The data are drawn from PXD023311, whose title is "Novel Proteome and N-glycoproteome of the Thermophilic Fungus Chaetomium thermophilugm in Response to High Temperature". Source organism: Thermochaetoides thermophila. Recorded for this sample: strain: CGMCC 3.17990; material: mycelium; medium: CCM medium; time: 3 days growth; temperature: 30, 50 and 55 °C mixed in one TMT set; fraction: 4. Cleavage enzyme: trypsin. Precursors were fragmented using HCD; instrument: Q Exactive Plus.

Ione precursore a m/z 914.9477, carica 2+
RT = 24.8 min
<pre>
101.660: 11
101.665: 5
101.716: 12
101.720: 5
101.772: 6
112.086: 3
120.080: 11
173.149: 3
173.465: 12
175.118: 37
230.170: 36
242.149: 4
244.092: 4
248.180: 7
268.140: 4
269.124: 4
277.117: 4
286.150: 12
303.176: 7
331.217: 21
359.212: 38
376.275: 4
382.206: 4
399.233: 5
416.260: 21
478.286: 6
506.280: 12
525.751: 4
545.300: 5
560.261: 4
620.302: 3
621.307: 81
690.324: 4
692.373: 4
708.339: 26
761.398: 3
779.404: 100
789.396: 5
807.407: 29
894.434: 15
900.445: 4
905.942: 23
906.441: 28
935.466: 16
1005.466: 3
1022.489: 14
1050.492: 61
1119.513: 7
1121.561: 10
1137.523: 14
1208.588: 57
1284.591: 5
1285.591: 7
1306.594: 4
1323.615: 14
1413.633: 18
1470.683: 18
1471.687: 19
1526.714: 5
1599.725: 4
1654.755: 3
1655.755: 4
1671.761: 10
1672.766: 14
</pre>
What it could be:
- [TMT6plex]-EFDSVQDSFELQR (confidence 99%)
Mods: a TMT 6/10/11-plex tag on the N-terminus
Error: -1.8 ppm
Intensity explained: 86%
Backbone bonds with an ion: 12 of 12
Protein match: Cytochrome c oxidase subunit 6, mitochondrial (CTHT_0028390, G0S7J7)
Protein's organism: Chaetomium thermophilum
Neutral mass: 1827.881 Da
Residues whose order the peaks leave open: none
Peak annotations: 112.086 = immonium R-NH3, 120.080 = immonium F, 175.118 = y1, 230.170 = whole tag, 242.149 = int(LQ), 244.092 = int(QD), 277.117 = int(FE), 286.150 = y2-NH3, 303.176 = y2, 331.217 = a1, 359.212 = b1, 399.233 = y3-NH3, 416.260 = y3, 478.286 = a2, 506.280 = b2, 545.300 = y4, 621.307 = b3, 690.324 = b4-H2O, 692.373 = y5, 708.339 = b4, 761.398 = y6-H2O, 779.404 = y6, 789.396 = b5-H2O, 807.407 = b5, 894.434 = y7, 905.942 = prec-H2O++, 906.441 = prec-NH3++, 935.466 = b6, 1005.466 = y8-NH3, 1022.489 = y8, 1050.492 = b7, 1119.513 = b8-H2O, 1121.561 = y9, 1137.523 = b8, 1208.588 = y10, 1284.591 = b9, 1285.591 = b9 13C, 1306.594 = y11-NH3, 1323.615 = y11, 1413.633 = b10, 1470.683 = y12, 1471.687 = y12 13C, 1526.714 = b11